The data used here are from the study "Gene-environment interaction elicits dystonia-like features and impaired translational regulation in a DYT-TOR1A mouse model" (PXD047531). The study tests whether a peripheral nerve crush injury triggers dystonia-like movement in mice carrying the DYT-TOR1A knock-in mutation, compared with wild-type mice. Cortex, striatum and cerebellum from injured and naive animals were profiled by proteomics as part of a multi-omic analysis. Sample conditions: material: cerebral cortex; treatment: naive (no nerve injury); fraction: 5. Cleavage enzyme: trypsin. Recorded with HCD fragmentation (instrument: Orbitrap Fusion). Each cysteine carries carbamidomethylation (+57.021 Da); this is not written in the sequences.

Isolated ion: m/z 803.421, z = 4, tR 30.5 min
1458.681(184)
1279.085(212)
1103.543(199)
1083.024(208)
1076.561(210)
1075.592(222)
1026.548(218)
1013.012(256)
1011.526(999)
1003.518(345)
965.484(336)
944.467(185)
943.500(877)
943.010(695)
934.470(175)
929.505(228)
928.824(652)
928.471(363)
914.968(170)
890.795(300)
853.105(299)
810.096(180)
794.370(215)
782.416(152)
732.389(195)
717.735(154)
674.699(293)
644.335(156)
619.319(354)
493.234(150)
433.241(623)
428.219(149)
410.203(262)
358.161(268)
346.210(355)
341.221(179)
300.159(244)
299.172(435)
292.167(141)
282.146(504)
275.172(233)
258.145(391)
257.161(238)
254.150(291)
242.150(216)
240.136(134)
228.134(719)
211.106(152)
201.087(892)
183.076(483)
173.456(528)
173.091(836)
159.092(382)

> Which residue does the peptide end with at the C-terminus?
K, lysine.

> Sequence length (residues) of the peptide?
Its length is 28 residues.

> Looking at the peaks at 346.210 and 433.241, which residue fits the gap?
The gap comes to 87.031. The residue that fits is serine (S), residue mass 87.032.

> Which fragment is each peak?
| m/z | ion |
|---|---|
| 275.17 | y2+ +QK |
| 346.21 | y3+ +A |
| 433.24 | y4+ +S |
| 619.32 | y5+ +W |
| 1103.54 | y9+ |
| 943.01 | y17++ |
| 1011.53 | y18++ +H |
| 674.70 | y18+++ |
| 1075.59 | y19++ +K |
| 810.10 | y21+++ +DY |
| 853.11 | y22+++ +E |
| 890.80 | y23+++ +L |
| 928.47 | y24+++ +L |
| 201.09 | b2+ +EA |
| 300.16 | b3+ +V |
| 428.22 | b4+ +Q |
| 257.16 | y2-H2O+ |
| 258.15 | y2-NH3+ |
| 934.47 | y17-NH3++ |
| 183.08 | b2-H2O+ |
| 282.15 | b3-H2O+ |
| 410.20 | b4-H2O+ |
| 173.09 | a2+ |
| 228.13 | internal VQ |
| 242.15 | internal QL |
| 254.15 | internal PGV |
| 292.17 | internal YK |
| 299.17 | internal AVQ |
| 341.22 | internal VQL |
| 358.16 | internal LED |
| 159.09 | W immonium |

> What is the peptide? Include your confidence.
EAVQLLEDYKHGTLRPGVTNEQLWSAQK [confident]

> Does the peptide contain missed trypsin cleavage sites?
Uncut after K10; total 1.

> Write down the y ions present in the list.
y2, y3, y4, y5, y9, y17, y18, y19, y21, y22, y23 and y24.